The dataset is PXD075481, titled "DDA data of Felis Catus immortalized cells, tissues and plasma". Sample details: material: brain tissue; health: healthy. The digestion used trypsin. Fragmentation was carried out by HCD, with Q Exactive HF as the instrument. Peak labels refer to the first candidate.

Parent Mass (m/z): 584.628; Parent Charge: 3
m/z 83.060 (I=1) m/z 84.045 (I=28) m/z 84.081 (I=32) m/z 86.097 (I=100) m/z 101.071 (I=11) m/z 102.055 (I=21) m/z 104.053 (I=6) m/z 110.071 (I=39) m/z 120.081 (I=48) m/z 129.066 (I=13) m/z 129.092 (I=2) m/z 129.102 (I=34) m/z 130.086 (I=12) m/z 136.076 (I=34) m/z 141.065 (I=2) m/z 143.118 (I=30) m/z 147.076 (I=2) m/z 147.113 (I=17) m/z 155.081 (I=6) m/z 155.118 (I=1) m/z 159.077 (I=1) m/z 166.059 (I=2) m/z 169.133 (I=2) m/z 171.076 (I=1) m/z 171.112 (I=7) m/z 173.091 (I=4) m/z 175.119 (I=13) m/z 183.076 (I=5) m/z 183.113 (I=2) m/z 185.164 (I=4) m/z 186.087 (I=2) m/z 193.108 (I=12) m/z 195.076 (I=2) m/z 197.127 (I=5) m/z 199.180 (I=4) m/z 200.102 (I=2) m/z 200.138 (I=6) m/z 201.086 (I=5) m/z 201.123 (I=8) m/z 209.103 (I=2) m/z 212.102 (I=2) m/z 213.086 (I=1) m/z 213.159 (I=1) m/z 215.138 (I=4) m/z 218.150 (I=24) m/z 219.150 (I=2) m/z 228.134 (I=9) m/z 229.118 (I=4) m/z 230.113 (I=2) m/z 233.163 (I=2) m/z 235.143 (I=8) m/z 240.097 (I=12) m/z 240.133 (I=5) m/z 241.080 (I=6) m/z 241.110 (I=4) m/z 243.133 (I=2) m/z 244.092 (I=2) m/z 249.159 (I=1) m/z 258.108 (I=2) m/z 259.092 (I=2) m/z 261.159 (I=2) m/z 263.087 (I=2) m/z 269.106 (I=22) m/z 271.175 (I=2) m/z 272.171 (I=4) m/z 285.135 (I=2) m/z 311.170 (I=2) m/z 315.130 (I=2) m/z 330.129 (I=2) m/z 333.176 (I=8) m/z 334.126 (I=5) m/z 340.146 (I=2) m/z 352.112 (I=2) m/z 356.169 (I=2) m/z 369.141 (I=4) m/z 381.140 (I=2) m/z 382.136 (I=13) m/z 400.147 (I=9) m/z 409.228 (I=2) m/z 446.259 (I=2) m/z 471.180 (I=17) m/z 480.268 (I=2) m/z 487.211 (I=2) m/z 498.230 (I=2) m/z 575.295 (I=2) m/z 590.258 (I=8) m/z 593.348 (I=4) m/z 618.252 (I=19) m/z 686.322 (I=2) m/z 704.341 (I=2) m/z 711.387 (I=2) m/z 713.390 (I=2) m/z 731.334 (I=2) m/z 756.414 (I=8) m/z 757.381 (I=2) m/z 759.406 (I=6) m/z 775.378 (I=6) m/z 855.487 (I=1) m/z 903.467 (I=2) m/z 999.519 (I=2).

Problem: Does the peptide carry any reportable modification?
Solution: No, nothing to report.

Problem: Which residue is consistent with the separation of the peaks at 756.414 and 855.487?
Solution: Between the peaks lies a gap of 99.073, matching valine (V), for which the residue mass is 99.068.

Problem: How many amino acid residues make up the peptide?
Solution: Its length is 15 residues.

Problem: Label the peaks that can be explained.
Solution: 175.12 is y1; 272.17 is y2; 409.23 is y3; 480.27 is y4; 593.35 is y5; 756.41 is y6; 855.49 is y7; 200.10 is b2; 183.08 is b2-NH3; 498.23 is b5-H2O; 101.07 is a1; 84.05 is Q-NH3 immonium; 86.10 is L/I immonium; 110.07 is H immonium; 120.08 is F immonium; 136.08 is Y immonium

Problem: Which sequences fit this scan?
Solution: QASTQFSFVYLAHPR
Match confidence: very strong